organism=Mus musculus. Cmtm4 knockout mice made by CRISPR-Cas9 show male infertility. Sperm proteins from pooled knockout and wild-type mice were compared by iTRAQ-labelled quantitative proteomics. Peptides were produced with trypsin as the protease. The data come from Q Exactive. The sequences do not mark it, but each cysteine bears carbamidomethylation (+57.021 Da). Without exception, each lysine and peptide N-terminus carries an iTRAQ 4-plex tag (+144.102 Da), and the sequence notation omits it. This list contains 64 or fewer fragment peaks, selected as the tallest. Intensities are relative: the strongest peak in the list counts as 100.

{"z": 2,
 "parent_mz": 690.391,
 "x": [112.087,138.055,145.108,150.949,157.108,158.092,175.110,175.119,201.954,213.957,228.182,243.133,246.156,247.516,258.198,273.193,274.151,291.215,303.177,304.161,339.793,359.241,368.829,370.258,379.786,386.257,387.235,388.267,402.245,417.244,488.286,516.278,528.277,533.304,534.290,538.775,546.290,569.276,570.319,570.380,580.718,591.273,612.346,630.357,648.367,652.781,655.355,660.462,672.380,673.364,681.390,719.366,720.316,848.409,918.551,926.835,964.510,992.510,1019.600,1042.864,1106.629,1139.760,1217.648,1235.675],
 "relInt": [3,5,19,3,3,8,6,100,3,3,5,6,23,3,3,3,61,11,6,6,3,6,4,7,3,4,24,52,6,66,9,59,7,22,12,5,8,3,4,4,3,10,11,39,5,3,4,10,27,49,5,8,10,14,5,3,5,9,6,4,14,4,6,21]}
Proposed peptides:
#1 ESTEEKPK	0.99
PTMs: only the fixed ones
Molecular formula: C51[13C]9H102N13[15N]3O20
Intensity explained: 28%
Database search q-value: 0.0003
From protein: Brain acid soluble protein 1 (Basp1, Q91XV3)
Protein positions: 53-60
Species: Mus musculus
Precursor neutral mass: 1378.767 Da
Ions assigned: 291.215 y1; 388.267 y2; 660.462 y3; 918.551 y5; 1019.600 y6; 1106.629 y7; 274.151 b1; 591.273 b4; 720.316 b5; 992.510 b6; 370.258 y2-H2O; 386.257 y4-H2O++; 246.156 a1; 681.390 p-H2O++; 145.108 cleaved tag